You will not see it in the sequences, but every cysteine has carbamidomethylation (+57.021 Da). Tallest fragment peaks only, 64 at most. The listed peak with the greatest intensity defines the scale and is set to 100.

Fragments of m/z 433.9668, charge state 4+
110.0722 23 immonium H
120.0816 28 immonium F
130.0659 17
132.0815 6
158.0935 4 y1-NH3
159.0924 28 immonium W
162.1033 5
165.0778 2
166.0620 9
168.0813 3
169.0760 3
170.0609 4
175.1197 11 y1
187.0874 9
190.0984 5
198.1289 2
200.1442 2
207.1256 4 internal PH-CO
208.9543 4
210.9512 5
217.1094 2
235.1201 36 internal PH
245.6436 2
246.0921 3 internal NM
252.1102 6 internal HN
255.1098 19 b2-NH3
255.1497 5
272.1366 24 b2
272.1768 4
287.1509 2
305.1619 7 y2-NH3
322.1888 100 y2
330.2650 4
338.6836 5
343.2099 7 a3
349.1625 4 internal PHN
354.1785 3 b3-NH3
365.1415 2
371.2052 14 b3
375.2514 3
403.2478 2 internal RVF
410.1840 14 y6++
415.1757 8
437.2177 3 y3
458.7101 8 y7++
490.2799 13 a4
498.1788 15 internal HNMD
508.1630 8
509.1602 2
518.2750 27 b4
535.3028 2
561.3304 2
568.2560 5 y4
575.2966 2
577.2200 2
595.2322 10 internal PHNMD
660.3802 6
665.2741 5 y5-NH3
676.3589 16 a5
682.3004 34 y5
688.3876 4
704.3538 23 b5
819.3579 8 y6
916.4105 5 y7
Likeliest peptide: DRVFWLPHNMDFR
Certainty: near certain, 99%
Modified residues: none
Bonds covered: 11 of 12
From protein: DNA-directed RNA polymerase, mitochondrial (POLRMT, O00411)
Observed mass: 1731.838 Da
Residues the ladder does not order: D1-R2

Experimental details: The sample analysed here came from Homo sapiens. Peptides were generated by digestion with trypsin. For these spectra the fragmentation method was HCD.